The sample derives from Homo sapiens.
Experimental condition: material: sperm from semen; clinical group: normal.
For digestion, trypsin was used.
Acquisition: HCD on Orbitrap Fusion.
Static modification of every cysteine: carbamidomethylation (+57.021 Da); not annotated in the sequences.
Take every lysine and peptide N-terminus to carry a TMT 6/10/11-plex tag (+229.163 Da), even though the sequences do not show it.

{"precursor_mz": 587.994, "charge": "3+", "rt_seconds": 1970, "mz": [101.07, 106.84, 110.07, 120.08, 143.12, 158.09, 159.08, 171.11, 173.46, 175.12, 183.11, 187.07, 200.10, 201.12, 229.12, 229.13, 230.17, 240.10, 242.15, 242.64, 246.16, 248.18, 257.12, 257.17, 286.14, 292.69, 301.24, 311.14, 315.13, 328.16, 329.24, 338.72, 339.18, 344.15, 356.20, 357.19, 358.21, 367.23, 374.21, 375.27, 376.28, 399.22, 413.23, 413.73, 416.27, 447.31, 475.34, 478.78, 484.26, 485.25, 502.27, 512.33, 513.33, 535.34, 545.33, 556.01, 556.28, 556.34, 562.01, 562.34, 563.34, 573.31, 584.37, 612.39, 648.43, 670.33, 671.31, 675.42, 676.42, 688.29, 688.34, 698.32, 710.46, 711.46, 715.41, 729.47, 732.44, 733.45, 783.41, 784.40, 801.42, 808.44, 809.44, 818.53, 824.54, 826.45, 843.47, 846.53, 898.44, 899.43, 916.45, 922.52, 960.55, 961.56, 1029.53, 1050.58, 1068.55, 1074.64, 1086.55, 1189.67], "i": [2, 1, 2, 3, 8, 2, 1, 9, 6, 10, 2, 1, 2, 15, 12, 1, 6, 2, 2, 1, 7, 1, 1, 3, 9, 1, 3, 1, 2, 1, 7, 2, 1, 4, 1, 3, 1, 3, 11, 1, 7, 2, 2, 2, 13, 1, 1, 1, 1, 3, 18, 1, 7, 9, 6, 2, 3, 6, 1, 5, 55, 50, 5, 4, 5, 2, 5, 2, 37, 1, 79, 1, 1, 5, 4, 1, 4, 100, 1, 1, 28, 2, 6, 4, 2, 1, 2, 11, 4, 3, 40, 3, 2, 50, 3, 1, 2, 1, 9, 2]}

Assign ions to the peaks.
- 101.07: Imm-Q
- 120.08: Imm-F
- 143.12: int. LG-28
- 158.09: y1-17
- 159.08: int. DA-28
- 171.11: int. LG
- 175.12: y1
- 187.07: int. DA
- 200.10: int. AQ
- 201.12: int. LD-28
- 229.12: int. LD
- 229.13: y2-17
- 230.17: intact tag
- 246.16: y2
- 257.12: int. QQ
- 286.14: int. GLD
- 301.24: a1
- 315.13: int. DAQ
- 328.16: int. AQQ
- 329.24: b1
- 344.15: int. DLD
- 356.20: y3-18
- 357.19: y3-17
- 374.21: y3
- 399.22: int. LGLD
- 416.27: b2
- 484.26: y4-18
- 485.25: y4-17
- 502.27: y4
- 535.34: a3
- 545.33: b3-18
- 556.28: y5-17
- 563.34: b3
- 573.31: y5
- 648.43: a4
- 670.33: y6-18
- 671.31: y6-17
- 676.42: b4
- 688.34: y6
- 733.45: b5
- 783.41: y7-18
- 801.42: y7
- 818.53: a6
- 846.53: b6
- 898.44: y8-18
- 899.43: y8-17
- 916.45: y8
- 961.56: b7
- 1029.53: y9
- 1068.55: y10-18
- 1074.64: b8
- 1086.55: y10
- 1189.67: b9

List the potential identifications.
VSFLGLDLDAQQAR
How sure: almost certain

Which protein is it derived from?
Angiotensin-converting enzyme (ACE, P12821), residues 1243 to 1256.

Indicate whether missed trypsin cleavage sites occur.
Zero missed sites.

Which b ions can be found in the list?
b1, b2, b3, b4, b5, b6, b7, b8 and b9.

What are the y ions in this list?
y1, y2, y3, y4, y5, y6, y7, y8, y9 and y10.